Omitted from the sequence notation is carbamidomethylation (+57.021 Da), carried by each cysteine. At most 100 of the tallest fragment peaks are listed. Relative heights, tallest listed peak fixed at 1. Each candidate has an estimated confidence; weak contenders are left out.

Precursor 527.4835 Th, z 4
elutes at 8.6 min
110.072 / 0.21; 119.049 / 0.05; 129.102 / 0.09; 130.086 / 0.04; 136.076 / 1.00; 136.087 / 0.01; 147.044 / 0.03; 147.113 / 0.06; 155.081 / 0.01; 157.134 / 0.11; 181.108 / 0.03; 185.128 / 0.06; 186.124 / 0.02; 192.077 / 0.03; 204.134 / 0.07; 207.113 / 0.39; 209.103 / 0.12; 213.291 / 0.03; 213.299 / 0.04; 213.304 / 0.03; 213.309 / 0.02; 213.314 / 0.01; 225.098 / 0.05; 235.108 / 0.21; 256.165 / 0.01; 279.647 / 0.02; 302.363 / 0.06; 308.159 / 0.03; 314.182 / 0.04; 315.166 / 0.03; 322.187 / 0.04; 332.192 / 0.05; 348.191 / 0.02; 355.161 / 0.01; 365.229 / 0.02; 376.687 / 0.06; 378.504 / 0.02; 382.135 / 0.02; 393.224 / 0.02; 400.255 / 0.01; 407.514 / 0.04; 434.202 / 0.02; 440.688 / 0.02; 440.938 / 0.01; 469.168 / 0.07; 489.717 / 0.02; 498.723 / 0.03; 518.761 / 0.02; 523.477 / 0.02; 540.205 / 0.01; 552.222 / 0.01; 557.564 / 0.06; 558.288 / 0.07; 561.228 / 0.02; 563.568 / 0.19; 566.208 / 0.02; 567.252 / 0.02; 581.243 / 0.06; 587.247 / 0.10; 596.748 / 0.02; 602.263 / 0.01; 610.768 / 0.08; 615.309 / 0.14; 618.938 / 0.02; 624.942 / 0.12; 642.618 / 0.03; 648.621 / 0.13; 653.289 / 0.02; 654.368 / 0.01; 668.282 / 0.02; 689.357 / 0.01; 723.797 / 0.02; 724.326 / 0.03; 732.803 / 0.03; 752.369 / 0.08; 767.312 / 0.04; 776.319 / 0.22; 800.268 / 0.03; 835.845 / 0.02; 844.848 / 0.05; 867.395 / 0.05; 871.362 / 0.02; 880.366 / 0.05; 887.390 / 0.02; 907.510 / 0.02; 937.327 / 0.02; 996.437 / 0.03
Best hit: YAIAHSEDSHEDHGPEQGK
Estimated probability: 99%
PTMs: none
Elemental formula: C88H127N27O34
Calculated mass: 2105.9039 Da
Bonds covered: 17 of 18
Residues the ladder does not order: P15-E16
Assigned peaks: 147.113 [y_1], 204.134 [y_2], 332.192 [y_3], 558.288 [y_5], 279.647 [y_5^2+], 615.309 [y_6], 308.159 [y_6^2+], 752.369 [y_7], 376.687 [y_7^2+], 867.395 [y_8], 434.202 [y_8^2+], 996.437 [y_9], 498.723 [y_9^2+], 567.252 [y_10^2+], 378.504 [y_10^3+], 610.768 [y_11^2+], 407.514 [y_11^3+], 668.282 [y_12^2+], 732.803 [y_13^2+], 776.319 [y_14^2+], 844.848 [y_15^2+], 563.568 [y_15^3+], 880.366 [y_16^2+], 587.247 [y_16^3+], 440.688 [y_16^4+], 624.942 [y_17^3+], 648.621 [y_18^3+], 235.108 [b_2], 348.191 [b_3], 887.390 [b_8], 129.102 [y_1-H2O], 130.086 [y_1-NH3], 186.124 [y_2-H2O], 314.182 [y_3-H2O], 315.166 [y_3-NH3], 489.717 [y_9-H2O^2+], 723.797 [y_13-H2O^2+], 767.312 [y_14-H2O^2+], 835.845 [y_15-H2O^2+], 871.362 [y_16-H2O^2+], 207.113 [a_2], 155.081 [internal GP], 157.134 [internal AI-CO], 181.108 [internal AH-CO], 185.128 [internal AI], 209.103 [internal AH], 225.098 [internal HS], 256.165 [internal AIA], 322.187 [internal IAH], 355.161 [internal PEQ], 382.135 [internal HED], 393.224 [internal AIAH], 469.168 [internal HSED], 110.072 [H immonium], 136.076 [Y immonium], 440.938 [y_16^4+ isotope]

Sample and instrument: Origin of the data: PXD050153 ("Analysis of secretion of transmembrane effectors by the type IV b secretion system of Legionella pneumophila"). Species of origin: Legionella pneumophila. The proteins underwent trypsin digestion. MS2 spectra: HCD, acquired on Q Exactive.